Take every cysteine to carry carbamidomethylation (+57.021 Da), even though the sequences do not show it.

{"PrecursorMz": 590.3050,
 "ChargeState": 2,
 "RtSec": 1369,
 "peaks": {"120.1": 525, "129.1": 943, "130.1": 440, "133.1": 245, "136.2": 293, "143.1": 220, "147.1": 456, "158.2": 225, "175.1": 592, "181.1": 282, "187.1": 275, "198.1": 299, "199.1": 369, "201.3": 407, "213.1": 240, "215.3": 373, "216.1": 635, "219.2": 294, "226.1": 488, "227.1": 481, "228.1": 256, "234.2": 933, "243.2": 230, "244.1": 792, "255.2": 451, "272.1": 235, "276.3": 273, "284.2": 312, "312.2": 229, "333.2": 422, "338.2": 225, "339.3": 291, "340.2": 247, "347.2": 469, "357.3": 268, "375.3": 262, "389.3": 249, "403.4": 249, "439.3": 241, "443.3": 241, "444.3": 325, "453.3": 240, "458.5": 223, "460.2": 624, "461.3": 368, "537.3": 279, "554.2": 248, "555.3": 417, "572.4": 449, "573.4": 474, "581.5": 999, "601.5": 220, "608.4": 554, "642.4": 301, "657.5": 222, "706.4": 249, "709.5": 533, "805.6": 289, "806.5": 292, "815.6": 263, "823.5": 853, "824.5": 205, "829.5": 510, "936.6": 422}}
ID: QDINTFQVSK
Reliability: almost certain, 99%
Next best: n/a
PTMs: none
Cleavages seen: 7 of 9
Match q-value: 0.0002
Source protein: Histidinol dehydrogenase (hisD, P57201)
Assigned peaks: y1 (147.1), y2 (234.2), y3 (333.2), y5 (608.4), y6 (709.5), y7 (823.5), y8 (936.6), b2 (244.1), b3 (357.3), b5 (572.4), y1-H2O (129.1), y7-NH3 (806.5), b3-H2O (339.3), b4-H2O (453.3), b5-H2O (554.2), a2 (216.1), a4 (443.3), p-H2O++ (581.5), imm F (120.1), y7 isotope (824.5)

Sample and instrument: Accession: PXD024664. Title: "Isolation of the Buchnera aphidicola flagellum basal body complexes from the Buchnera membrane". Sampled organism(s): Buchnera aphidicola str. APS (Acyrthosiphon pisum). Digestion enzyme: trypsin. The instrument was Orbitrap Fusion. MS2 resolution: low (0.5 m/z tolerance).